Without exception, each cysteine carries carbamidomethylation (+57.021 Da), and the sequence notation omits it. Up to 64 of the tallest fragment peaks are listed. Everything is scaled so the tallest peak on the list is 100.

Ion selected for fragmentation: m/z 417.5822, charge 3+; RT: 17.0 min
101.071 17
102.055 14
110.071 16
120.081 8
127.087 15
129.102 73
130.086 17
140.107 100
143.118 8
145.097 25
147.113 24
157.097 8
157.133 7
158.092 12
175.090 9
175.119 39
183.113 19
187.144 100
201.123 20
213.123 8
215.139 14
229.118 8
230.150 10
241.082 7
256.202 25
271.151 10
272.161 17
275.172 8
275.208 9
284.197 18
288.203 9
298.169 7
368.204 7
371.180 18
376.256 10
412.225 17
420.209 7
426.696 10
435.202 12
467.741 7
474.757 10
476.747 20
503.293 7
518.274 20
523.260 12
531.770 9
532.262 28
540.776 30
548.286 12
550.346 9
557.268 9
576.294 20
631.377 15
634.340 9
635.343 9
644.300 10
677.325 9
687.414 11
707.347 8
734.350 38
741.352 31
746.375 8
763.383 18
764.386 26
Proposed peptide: KGQHIK(+56.03)QLSR
Estimated confidence: 40%
Interpreted peaks:
101.071 17 immonium Q
102.055 14 none
110.071 16 immonium H
120.081 8 none
127.087 15 none
129.102 73 none
130.086 17 none
140.107 100 none
143.118 8 none
145.097 25 none
147.113 24 none
157.097 8 none
157.133 7 none
158.092 12 y(1)-NH3
175.090 9 none
175.119 39 y(1)
183.113 19 none
187.144 100 none
201.123 20 none
213.123 8 none
215.139 14 none
229.118 8 none
230.150 10 none
241.082 7 none
256.202 25 none
271.151 10 none
272.161 17 none
275.172 8 none
275.208 9 none
284.197 18 none
288.203 9 none
298.169 7 none
368.204 7 none
371.180 18 none
376.256 10 none
412.225 17 none
420.209 7 none
426.696 10 none
435.202 12 none
467.741 7 none
474.757 10 none
476.747 20 none
503.293 7 y(4)
518.274 20 none
523.260 12 none
531.770 9 none
532.262 28 none
540.776 30 none
548.286 12 none
550.346 9 none
557.268 9 none
576.294 20 none
631.377 15 none
634.340 9 none
635.343 9 none
644.300 10 none
677.325 9 none
687.414 11 y(5)
707.347 8 none
734.350 38 none
741.352 31 none
746.375 8 none
763.383 18 none
764.386 26 none

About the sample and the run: The study's record names Escherichia coli and Homo sapiens. Sample conditions: strain: A549; material: cells; treatment: 4% formaldehyde fixation; dose: 1 mM labeling reagent; time: 30 min labeling; medium: Ham's F-12K with 10% FBS. Protein cleavage by trypsin. The instrument was Orbitrap Eclipse, and the fragmentation method was HCD.